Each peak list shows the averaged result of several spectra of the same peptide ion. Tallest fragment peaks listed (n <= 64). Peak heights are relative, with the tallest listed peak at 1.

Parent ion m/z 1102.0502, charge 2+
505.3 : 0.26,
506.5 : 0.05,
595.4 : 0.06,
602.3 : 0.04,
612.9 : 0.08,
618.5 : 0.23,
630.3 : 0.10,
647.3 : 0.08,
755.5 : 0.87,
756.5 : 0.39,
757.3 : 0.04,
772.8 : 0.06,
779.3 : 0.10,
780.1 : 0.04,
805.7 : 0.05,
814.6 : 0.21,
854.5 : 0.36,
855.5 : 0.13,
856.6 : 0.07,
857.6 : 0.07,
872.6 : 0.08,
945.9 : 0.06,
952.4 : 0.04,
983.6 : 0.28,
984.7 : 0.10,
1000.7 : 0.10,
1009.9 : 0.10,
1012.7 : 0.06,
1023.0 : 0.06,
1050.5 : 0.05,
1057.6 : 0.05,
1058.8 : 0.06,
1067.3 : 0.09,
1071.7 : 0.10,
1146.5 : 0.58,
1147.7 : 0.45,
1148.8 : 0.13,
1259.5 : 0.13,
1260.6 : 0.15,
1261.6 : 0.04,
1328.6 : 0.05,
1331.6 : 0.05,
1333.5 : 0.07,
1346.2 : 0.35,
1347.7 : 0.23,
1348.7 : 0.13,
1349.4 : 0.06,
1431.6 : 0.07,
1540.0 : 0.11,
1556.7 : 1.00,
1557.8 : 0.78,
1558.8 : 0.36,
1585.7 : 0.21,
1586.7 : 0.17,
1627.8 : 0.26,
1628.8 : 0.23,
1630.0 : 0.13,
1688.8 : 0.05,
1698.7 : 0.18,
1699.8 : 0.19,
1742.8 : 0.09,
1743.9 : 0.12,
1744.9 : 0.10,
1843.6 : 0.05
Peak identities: 505.3 y4; 618.5 y5; 630.3 b6-NH3 or y10²⁺; 647.3 b6; 755.5 y6; 756.5 y6 isotope; 779.3 y13²⁺; 814.6 y14²⁺; 854.5 y7; 855.5 y7 isotope; 983.6 y8; 984.7 y8 isotope; 1009.9 y17²⁺; 1057.6 b10; 1146.5 y9; 1147.7 y9 isotope; 1259.5 y10; 1328.6 y11-H2O; 1331.6 b12-H2O; 1349.4 b12; 1431.6 b13-NH3; 1556.7 y13; 1557.8 y13 isotope; 1585.7 b14; 1586.7 b14 isotope; 1627.8 y14; 1628.8 y14 isotope; 1698.7 b15; 1699.8 b15 isotope; 1742.8 y15; 1743.9 y15 isotope
Proposed sequence: ANQFDAPISIYEVHLGSWR
ID confidence: secure, 99%
Modified residues: none
Calculated monoisotopic mass: 2202.0858 Da
Backbone bonds with an ion: 11 of 18
Protein match: 1,4-alpha-glucan branching enzyme GlgB (glgB, P07762)
Residues: 236-254

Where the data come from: organism=Escherichia coli. Note that fragmentation was by CID. The fragment scans are low resolution (about ±0.5 m/z).